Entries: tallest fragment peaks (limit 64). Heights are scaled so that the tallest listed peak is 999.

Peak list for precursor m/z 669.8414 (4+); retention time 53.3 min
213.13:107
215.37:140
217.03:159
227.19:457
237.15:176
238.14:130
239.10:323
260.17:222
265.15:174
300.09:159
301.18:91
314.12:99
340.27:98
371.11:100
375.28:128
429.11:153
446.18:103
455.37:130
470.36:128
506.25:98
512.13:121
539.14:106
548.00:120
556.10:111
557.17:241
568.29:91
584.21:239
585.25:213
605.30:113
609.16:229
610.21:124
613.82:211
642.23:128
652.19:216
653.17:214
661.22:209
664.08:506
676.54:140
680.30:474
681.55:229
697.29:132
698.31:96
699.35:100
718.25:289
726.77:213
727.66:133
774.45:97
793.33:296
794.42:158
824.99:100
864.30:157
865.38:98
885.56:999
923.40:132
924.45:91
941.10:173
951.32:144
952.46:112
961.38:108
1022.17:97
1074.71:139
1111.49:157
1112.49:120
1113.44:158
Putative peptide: ILIFGHQNPDTDTIC[Carbamidomethyl]SAIAYADLK
Chance of being right: 99%
Chemical formula: C119H186N30O38S | Theoretical neutral mass: 2675.3265 Da | Intensity explained: 33% | Backbone bonds with an ion: 16 of 23 | From protein: Manganese-dependent inorganic pyrophosphatase (ppaC, P37487) | Position in protein: 4-27 | Protein's organism: Bacillus subtilis | Residues the ladder does not order: F4-H6, Q7-N8, P9-D10, T11-D12, L23-K24
Assignments: b2 at 227.19, y2 at 260.17, b3 at 340.27, y3 at 375.28, y4 at 446.18, b10++ at 568.29, y5 at 609.16, b12++ at 676.54, y6 at 680.30, b6 at 681.55, b13++ at 726.77, y7 at 793.33, y7 13C at 794.42, y8 at 864.30, y8 13C at 865.38, b8 at 923.40, b8 13C at 924.45, y9 at 951.32, y9 13C at 952.46, y10 at 1111.49, y10 13C at 1112.49

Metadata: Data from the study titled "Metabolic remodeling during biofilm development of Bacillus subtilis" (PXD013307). The origin of the sample is Bacillus subtilis subsp. subtilis NCIB 3610 = ATCC 6051 = DSM 10. Time-resolved study of metabolic remodeling during pellicle biofilm development in Bacillus subtilis, combining metabolomics, transcriptomics and proteomics. Biofilm cells were sampled at time points from 8 to 32 hours of growth; these runs are proteomic analyses of late biofilm time points. Experimental condition: strain: NCIB 3610; material: pellicle biofilm cells; time: 28 h. Peptides were generated by digestion with trypsin. Peptides were fragmented with HCD. Fragments were measured at unit resolution, so match them within 0.5 m/z.